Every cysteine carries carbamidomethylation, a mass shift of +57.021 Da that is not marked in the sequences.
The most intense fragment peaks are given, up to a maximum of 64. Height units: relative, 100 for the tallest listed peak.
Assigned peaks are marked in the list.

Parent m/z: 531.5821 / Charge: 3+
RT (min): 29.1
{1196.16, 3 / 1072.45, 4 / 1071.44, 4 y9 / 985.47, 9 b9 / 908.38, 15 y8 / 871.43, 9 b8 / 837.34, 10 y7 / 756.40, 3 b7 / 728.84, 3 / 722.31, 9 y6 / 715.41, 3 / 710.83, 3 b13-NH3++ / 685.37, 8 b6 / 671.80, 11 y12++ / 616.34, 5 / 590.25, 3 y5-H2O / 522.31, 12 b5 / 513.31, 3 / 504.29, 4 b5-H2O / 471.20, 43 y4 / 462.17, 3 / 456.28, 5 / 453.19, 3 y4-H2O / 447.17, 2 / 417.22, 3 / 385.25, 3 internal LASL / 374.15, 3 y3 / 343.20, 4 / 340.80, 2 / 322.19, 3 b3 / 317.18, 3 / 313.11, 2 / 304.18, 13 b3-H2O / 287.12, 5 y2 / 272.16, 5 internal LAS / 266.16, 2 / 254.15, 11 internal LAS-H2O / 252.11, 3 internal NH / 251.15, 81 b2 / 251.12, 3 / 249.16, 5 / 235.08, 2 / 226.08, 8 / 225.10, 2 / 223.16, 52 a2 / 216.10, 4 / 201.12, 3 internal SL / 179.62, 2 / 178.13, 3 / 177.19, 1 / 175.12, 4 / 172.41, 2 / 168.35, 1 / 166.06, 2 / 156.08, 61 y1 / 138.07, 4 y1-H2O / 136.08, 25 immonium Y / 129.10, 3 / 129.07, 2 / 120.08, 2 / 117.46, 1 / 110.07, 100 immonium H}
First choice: HLASLYAN(deam)NHPSMH 98%
Mods: deamidation on N8
Calculated mass: 1591.7202 Da
Precursor mass error: +2.7 ppm
Backbone bonds with an ion: 11 of 13
Protein: Carboxypeptidase D (CPD, O75976)
Location: 1121-1134
Species: Homo sapiens
Measured neutral mass: 1591.724 Da
Order not shown by the fragments: H1-L2, S4-L5

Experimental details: The sample originates from Homo sapiens. Spectra were acquired by HCD fragmentation.